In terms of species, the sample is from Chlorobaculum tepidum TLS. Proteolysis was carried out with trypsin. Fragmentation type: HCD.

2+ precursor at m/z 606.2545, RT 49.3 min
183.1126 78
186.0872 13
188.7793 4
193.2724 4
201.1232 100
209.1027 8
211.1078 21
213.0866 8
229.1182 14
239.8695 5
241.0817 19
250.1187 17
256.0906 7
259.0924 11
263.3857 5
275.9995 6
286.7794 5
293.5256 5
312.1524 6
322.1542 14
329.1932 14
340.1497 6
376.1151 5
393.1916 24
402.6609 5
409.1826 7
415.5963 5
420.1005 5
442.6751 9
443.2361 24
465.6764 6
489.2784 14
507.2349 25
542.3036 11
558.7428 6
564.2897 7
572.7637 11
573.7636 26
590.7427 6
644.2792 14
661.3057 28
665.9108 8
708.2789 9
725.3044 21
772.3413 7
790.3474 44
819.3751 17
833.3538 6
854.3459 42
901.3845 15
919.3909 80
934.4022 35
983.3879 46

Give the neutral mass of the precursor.
The value is 1210.494 Da, the product of (m/z − 1.00728) and 2.

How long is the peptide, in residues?
Length: 9 residues.

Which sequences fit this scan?
EVEEW(+31.99)NAM(+15.99)R
How sure: 90%

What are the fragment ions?
201.1232: a2; 211.1078: b2-H2O; 229.1182: b2; 322.1542: y2; 329.1932: y3-CH4SO; 340.1497: b3-H2O; 393.1916: y3; 443.2361: y4-CH4SO; 507.2349: y4; 661.3057: y5-CH4SO; 708.2789: y5-NH3; 725.3044: y5; 790.3474: y6-CH4SO; 854.3459: y6; 919.3909: y7-CH4SO; 983.3879: y7

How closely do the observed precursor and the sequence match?
Since the calculated m/z is 606.2535, the error works out to +1.6 ppm.